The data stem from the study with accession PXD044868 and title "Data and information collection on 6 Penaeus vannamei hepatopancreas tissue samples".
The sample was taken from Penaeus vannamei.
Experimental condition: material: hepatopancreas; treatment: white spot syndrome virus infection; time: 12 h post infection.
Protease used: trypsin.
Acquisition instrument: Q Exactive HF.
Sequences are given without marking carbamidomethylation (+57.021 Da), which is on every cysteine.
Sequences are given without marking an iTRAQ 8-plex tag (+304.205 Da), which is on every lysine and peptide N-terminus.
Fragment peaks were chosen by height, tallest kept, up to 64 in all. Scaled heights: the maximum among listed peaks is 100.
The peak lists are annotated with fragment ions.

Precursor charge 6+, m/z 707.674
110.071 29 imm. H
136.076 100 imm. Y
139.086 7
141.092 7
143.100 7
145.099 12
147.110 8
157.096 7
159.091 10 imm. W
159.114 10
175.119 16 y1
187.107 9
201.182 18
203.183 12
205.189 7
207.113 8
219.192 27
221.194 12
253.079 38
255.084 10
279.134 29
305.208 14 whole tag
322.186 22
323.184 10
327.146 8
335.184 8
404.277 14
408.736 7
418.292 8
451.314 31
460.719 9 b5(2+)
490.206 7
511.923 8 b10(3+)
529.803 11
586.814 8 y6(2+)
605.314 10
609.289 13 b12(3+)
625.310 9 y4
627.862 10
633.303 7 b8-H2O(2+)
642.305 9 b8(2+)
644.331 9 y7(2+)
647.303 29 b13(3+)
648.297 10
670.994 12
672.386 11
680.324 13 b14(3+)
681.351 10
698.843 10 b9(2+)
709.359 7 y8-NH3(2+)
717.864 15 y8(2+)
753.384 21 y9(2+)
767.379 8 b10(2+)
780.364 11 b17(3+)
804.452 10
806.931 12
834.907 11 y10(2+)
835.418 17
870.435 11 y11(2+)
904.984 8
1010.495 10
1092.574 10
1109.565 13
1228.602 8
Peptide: NDRDDYVTIHYENVQDGYAYAFDKDTYWR
Estimated confidence: 99%
Formula: C177[13C]14H270N48[15N]2O60
Monoisotopic mass: 4240.0024 Da
Explained intensity: 43%
Bond coverage: 16 of 28
Species: Penaeus vannamei
Neutral mass: 4240.000 Da